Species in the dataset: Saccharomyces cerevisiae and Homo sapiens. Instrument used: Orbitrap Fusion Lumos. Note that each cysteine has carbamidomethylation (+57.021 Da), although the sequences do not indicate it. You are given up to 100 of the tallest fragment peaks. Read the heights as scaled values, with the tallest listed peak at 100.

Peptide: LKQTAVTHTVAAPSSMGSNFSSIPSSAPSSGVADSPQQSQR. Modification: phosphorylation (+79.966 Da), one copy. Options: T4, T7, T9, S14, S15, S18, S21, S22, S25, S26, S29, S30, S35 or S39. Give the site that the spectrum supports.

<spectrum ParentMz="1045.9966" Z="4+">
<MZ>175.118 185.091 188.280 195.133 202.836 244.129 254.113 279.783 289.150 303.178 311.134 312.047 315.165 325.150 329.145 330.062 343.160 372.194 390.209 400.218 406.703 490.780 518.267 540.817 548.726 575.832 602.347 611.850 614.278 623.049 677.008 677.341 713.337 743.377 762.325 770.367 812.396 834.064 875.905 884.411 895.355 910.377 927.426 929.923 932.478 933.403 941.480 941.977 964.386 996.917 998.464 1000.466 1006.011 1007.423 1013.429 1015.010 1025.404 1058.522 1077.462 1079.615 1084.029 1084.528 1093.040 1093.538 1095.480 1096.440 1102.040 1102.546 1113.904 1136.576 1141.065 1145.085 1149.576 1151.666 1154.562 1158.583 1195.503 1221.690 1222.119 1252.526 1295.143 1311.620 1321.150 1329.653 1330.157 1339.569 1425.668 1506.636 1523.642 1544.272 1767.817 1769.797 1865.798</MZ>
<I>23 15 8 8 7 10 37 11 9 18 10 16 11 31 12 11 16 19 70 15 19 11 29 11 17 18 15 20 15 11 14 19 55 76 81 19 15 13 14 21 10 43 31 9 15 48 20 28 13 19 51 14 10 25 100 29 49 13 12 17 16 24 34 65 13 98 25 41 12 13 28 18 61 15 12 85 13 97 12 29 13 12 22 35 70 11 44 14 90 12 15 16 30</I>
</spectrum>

The modification lies on S35, hence LKQTAVTHTVAAPSSMGSNFSSIPSSAPSSGVADS[Phospho]PQQSQR. y3 at 390.209, y4 at 518.267 and y6 at 743.377 will fit S35 but will not fit S39. Putting the modification on S35 matches y7 at 910.377, y8 at 1025.404 and y9 at 1096.440; putting it on S30 does not. The fragment evidence, y7 at 910.377, y8 at 1025.404 and y9 at 1096.440, agrees with S35 but not with S29.

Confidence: secure
Identified fragments: 1096.440 -> y9; 1221.690 -> b12; 1523.642 -> y14; 1158.583 -> b23²⁺; 762.325 -> y14²⁺; 743.377 -> y6; 1330.157 -> b27²⁺ isotope; 390.209 -> y3; 1093.538 -> b22-NH3²⁺; 1149.576 -> b23-H2O²⁺; 713.337 -> y14-H3PO4²⁺; 998.464 -> y9-H3PO4; 1025.404 -> y8; 933.403 -> y18²⁺; 1425.668 -> y14-H3PO4; 910.377 -> y7; 1102.546 -> b22²⁺ isotope; 1329.653 -> b27²⁺; 1093.040 -> b22-H2O²⁺; 927.426 -> y8-H3PO4; 1865.798 -> y18; 518.267 -> y4; 1015.010 -> b20²⁺; 1252.526 -> y11; 941.977 -> b19²⁺ isotope; 1102.040 -> b22²⁺; 175.118 -> y1; 1321.150 -> b27-NH3²⁺; 884.411 -> y18-H3PO4²⁺; 941.480 -> b19²⁺; 372.194 -> y6²⁺; 677.341 -> b20³⁺ isotope; 406.703 -> y7-H3PO4²⁺; 575.832 -> b11²⁺; 303.178 -> y2; 548.726 -> y9²⁺; 1079.615 -> b10; 343.160 -> internal-APSS; 602.347 -> b12-H2O²⁺; 1767.817 -> y18-H3PO4; 932.478 -> b19-H2O²⁺; 812.396 -> y7-H3PO4; 400.218 -> internal-QTAV; 185.091 -> internal-PS; 677.008 -> b20³⁺; 1058.522 -> b21²⁺; 1195.503 -> y10; 1154.562 -> y11-H3PO4; 329.145 -> internal-PSSG; 1339.569 -> y12; 490.780 -> b9²⁺; 315.165 -> internal-SGVA; 1006.011 -> b20-H2O²⁺; 244.129 -> internal-SGV